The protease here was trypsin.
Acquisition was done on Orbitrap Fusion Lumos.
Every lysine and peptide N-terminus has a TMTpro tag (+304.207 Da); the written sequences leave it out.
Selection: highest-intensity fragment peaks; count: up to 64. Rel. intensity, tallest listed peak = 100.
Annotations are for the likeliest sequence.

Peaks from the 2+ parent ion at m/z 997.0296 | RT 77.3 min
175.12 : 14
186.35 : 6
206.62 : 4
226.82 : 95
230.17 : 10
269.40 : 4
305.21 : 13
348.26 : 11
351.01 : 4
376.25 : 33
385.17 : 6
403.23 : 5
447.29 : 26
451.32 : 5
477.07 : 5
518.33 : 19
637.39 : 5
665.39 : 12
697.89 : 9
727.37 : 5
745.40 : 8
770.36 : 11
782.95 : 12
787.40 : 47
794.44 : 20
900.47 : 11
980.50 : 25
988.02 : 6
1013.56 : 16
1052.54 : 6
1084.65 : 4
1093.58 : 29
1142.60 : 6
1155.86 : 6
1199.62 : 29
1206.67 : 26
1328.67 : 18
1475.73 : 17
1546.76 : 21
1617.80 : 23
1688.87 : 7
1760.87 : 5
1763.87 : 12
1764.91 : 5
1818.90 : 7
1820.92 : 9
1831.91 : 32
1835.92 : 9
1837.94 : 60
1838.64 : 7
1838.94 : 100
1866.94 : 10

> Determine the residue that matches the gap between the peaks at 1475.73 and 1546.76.
Between the peaks lies a gap of 71.03, matching alanine (A), for which the residue mass is 71.04.

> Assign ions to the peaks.
y(1) 175.12 | y(3) 403.23 | y(7) 787.40 | y(8) 900.47 | y(9) 1013.56 | y(10) 1142.60 | y(11) 1199.62 | y(12) 1328.67 | y(13) 1475.73 | y(14) 1546.76 | y(15) 1617.80 | b(1) 376.25 | b(2) 447.29 | b(3) 518.33 | b(4) 665.39 | b(5) 794.44 | b(7) 980.50 | b(8) 1093.58 | b(9) 1206.67 | y(7)-NH3 770.36 | a(1) 348.26 | a(4) 637.39 | precursor-H2O++ 988.02 | PASQ[+0.9840] internal 385.17 | cleaved tag 305.21

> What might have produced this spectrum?
AAAFEGELIPASQ[+0.9840]IDR 95%

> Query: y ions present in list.
y1, y3, y7, y8, y9, y10, y11, y12, y13, y14 and y15.

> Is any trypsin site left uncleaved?
There are none.

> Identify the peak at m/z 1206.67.
m/z 1206.67 is assigned as b(9), that is, the first 9 residues (AAAFEGELI), charge 1+.